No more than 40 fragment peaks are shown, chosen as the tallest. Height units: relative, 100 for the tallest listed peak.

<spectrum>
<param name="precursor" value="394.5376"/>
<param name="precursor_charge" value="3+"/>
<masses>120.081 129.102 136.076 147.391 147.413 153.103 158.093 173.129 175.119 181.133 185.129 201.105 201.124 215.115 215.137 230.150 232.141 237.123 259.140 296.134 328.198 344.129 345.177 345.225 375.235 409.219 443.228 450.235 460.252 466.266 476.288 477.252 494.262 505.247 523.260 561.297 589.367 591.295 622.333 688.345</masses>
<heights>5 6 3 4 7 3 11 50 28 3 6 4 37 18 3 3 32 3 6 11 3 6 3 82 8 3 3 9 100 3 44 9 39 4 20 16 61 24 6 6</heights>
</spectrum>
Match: KTYTPMDIGR (prob. 0.99)
PTMs: none; Precursor error: -0.1 ppm; Stretches of unproven order: K1-T2, Y3-T4
Fragment ions: 136.076 (imm(Y)) | 158.093 (y1-NH3) | 175.119 (y1) | 215.115 (y2-NH3) | 230.150 (b2) | 232.141 (y2) | 328.198 (y3-NH3) | 344.129 (internal PMD) | 345.225 (y3) | 443.228 (y4-NH3) | 460.252 (y4) | 466.266 (a4) | 494.262 (b4) | 591.295 (y5) | 688.345 (y6)

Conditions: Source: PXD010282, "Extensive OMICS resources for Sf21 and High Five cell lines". The study's record names Spodoptera frugiperda and Trichoplusia ni. Conditions of this sample: strain: High Five; material: cells; extract: tryptic peptides, high pH reversed-phase prefractionated; method: MaxQuant Andromeda peak list, HCD FTMS. Digested with trypsin. Where isotope peaks gave a fragment's charge, it was converted to its singly charged m/z.